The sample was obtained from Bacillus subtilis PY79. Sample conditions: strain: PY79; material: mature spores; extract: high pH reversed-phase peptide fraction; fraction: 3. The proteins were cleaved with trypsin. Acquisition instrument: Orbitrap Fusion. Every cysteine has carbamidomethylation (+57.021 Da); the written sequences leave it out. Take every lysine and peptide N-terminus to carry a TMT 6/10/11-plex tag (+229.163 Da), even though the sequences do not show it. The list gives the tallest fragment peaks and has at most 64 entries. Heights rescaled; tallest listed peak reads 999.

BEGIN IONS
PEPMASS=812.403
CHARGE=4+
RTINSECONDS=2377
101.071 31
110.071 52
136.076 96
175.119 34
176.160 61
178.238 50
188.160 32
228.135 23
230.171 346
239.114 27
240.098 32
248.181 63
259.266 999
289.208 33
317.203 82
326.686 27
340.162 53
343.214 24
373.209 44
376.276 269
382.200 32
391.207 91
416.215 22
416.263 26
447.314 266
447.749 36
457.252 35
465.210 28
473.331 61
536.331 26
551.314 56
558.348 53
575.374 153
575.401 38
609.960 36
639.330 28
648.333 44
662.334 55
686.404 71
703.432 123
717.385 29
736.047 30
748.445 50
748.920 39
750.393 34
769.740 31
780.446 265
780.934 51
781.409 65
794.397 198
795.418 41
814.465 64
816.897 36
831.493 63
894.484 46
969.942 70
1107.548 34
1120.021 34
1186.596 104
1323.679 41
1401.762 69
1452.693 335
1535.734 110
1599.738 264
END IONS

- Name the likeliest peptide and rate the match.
  * SPHTEIYEHEM(ox)PGGQYSNLQQQAK 0.99

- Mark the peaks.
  [(230.171, "cleaved tag"), (1452.693, "b10"), (376.276, "y1"), (447.314, "y2"), (1599.738, "b11"), (575.374, "y3"), (703.432, "y4"), (1535.734, "b11-CH4SO"), (1186.596, "b8"), (136.076, "Y immonium"), (391.207, "b5^2"), (317.203, "b1"), (686.404, "y4-NH3"), (969.942, "b15^2"), (781.409, "b5"), (814.465, "y5-NH3"), (831.493, "y5"), (551.314, "b3"), (662.334, "b9^2"), (340.162, "PGGQ internal"), (558.348, "y3-NH3"), (110.071, "H immonium"), (894.484, "b6"), (447.749, "b6^2"), (289.208, "a1"), (382.200, "b5-H2O^2"), (101.071, "Q immonium"), (465.210, "PHTE internal"), (326.686, "b4^2"), (239.114, "HT internal"), (228.135, "NL internal")]

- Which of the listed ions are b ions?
  b1, b3, b4, b5, b6, b8, b9, b10, b11 and b15.

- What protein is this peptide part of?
  Pyruvate carboxylase (pyc, Q9KWU4), residues 824 to 847.